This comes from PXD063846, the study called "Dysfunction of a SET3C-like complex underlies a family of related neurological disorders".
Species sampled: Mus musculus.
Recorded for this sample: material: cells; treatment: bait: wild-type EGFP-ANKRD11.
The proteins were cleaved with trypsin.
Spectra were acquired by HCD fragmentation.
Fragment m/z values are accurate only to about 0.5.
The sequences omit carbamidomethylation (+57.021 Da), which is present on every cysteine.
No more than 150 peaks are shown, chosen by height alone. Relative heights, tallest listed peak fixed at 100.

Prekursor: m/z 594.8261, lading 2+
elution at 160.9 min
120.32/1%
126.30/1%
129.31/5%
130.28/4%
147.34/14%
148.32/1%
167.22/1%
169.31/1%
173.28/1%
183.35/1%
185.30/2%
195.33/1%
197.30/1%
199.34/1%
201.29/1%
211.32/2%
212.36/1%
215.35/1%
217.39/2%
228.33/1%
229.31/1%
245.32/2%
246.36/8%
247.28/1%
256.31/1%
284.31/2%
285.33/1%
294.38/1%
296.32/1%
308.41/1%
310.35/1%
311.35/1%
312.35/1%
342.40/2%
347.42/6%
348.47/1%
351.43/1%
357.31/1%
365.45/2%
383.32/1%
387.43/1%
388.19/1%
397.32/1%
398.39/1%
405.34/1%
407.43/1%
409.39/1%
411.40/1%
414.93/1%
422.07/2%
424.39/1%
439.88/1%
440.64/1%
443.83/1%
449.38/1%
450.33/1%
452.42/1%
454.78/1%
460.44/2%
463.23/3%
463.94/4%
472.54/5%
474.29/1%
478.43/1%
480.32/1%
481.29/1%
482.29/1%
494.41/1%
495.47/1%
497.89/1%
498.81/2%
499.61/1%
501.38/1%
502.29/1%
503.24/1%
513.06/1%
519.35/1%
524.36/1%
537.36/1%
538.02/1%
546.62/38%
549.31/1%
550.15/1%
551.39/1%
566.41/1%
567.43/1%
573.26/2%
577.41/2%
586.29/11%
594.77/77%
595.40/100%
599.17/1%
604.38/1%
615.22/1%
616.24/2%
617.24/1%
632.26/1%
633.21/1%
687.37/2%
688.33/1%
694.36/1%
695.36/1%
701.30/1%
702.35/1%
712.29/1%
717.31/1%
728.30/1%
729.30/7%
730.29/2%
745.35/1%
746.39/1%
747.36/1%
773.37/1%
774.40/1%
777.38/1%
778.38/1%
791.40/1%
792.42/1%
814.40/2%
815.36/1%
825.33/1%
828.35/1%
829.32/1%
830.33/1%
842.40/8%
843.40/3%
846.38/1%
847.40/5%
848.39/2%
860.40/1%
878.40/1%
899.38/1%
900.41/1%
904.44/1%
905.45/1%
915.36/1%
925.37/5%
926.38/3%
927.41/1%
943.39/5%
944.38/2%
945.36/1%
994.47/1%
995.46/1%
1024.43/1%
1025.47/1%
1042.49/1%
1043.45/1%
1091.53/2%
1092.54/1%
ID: PPFCNLLTVK (99%)
Modified residues: only the fixed ones | Molecular formula: C55H89N13O14S | Precursor mass error: +0.3 ppm | Cleavages seen: 9 of 9 | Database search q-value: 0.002 | From protein: Importin subunit alpha-3 (Kpna4, O35343) | Residues: 414-423 | Organism: Mus musculus | Neutral mass: 1187.638 Da | Order not fixed by the main ion series: none
Annotation: y9++ at 546.62 | y1 at 147.34 | y2 at 246.36 | b7 at 842.40 | b6 at 729.30 | y3 at 347.42 | y7 at 847.40 | b8-H2O at 925.37 | b8 at 943.39 | b7 isotope at 843.40 | y5 at 573.26 | b6 isotope at 730.29 | y7 isotope at 848.39 | b5 at 616.24 | b8 isotope at 944.38 | y9 at 1091.53 | y4 at 460.44 | y6 at 687.37 | y8 at 994.47 | b4 at 502.29 | y9 isotope at 1092.54 | a2 at 167.22 | b9 at 1042.49 | y6 isotope at 688.33 | b5 isotope at 617.24 | y8 isotope at 995.46 | b4 isotope at 503.24 | b9 isotope at 1043.45